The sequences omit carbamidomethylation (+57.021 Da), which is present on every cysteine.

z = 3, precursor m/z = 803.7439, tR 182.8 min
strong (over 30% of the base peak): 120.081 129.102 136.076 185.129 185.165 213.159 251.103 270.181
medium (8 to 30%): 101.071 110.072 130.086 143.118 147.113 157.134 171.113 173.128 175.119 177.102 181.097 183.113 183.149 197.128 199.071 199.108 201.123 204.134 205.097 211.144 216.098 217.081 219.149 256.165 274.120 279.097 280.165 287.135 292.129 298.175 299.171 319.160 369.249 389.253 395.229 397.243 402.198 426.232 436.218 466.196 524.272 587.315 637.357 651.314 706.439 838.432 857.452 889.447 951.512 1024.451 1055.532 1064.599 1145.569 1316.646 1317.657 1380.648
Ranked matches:
1. VLGFSEPTVVTAALNCVGKGM(ox)DK [0.90]
Mods: oxidation on M21; Observed mass: 2408.210 Da; Order not fixed by the main ion series: V1-L2, F4-V10, T11-L14, N15-V17, G18-K19, G20-D22
Explained peaks: {"120.081": "imm(F)", "129.102": "y1-H2O", "130.086": "y1-NH3", "147.113": "y1", "185.165": "a2", "213.159": "b2", "256.165": "AAL internal", "270.181": "b3", "274.120": "GFS-H2O internal", "280.165": "PTV-H2O internal", "292.129": "GFS internal", "298.175": "PTV internal", "299.171": "ALN internal", "397.243": "PTVV internal", "402.198": "y4-CH4SO", "466.196": "y4", "587.315": "y6-CH4SO", "651.314": "y6", "1024.451": "y9", "1380.648": "y13"}

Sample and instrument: This sample is of Homo sapiens origin. The sample: material: fibroblast cells; treatment: interleukin 1-beta; extract: nuclear protein fraction; method: data-dependent LC-MS/MS, Q Exactive, label-free. The digesting enzyme was trypsin. Fragmentation was carried out by HCD.